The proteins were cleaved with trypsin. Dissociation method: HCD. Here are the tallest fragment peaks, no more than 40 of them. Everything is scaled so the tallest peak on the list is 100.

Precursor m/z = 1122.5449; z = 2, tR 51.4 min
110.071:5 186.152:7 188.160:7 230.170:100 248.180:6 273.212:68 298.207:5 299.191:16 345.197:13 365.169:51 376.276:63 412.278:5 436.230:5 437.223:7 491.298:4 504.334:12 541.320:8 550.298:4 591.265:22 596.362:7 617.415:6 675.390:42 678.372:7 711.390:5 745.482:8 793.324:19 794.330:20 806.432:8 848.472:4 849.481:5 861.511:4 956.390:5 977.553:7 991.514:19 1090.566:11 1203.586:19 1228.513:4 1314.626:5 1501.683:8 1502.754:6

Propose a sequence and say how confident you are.
1. (+229.16)-DMDSDYSGQGVDQLQK(+229.16), confident, 99%

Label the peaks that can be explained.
{"230.170": "whole tag", "376.276": "y1", "591.265": "b3", "794.330": "b5 M+1", "793.324": "b5", "345.197": "b1", "504.334": "y2", "745.482": "y4", "617.415": "y3", "956.390": "b6", "1228.513": "b9"}

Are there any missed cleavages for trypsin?
There are none.

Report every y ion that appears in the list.
y1, y2, y3 and y4.

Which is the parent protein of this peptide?
Thymidylate synthase (Tyms, P07607, Mus musculus), residues 142 to 157.

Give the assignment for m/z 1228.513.
The peak at m/z 1228.513 is the ion b9, which here means the first 9 residues (DMDSDYSGQ), charge 1+.